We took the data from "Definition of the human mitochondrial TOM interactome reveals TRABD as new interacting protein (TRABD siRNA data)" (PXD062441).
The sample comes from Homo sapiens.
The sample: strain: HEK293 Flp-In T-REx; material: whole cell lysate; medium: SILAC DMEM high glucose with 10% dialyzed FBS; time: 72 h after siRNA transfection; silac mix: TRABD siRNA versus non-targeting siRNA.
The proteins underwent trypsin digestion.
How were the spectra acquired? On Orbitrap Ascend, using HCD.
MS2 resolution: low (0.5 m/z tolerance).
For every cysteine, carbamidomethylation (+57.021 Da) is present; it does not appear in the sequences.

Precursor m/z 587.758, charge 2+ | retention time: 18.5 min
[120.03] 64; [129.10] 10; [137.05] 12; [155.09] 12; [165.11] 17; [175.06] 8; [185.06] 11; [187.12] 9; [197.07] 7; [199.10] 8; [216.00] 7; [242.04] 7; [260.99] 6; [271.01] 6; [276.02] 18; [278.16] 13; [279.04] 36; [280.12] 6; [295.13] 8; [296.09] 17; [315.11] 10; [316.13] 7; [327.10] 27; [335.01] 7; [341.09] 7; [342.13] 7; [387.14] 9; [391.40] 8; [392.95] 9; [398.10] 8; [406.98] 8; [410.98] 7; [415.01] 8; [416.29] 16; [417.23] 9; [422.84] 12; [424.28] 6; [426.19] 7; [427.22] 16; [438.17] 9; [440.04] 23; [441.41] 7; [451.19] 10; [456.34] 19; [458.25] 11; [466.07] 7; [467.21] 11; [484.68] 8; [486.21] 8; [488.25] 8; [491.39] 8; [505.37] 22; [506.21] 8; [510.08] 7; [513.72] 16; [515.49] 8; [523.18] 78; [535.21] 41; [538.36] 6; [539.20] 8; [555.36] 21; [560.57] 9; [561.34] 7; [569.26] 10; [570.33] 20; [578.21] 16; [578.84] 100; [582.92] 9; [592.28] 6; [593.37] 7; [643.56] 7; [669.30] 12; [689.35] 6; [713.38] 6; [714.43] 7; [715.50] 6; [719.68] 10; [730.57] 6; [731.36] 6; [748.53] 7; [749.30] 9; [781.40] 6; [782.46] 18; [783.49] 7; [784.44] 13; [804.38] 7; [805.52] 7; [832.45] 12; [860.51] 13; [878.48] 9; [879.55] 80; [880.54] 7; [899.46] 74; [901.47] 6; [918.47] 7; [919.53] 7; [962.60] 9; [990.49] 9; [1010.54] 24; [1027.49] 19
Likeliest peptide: FQDDNVEGDK[Label:13C(6)15N(2)], very strong, 99%
Modifications: a heavy SILAC label on K10 | Explained intensity: 24% | Backbone bonds with an ion: 8 of 9 | Source protein: Nuclear pore complex protein Nup205 (NUP205, Q92621) | Organism: Homo sapiens | Precursor neutral mass: 1173.501 Da | Stretches of unproven order: G8-D9
Fragment annotation:
m/z 155.09: y1
m/z 278.16: y5^2
m/z 327.10: y3
m/z 392.95: y7^2
m/z 456.34: y4
m/z 488.25: b4-H2O
m/z 538.36: y5-NH3
m/z 555.36: y5
m/z 578.84: precursor-H2O^2
m/z 592.28: a5
m/z 669.30: y6
m/z 784.44: y7
m/z 899.46: y8
m/z 1027.49: y9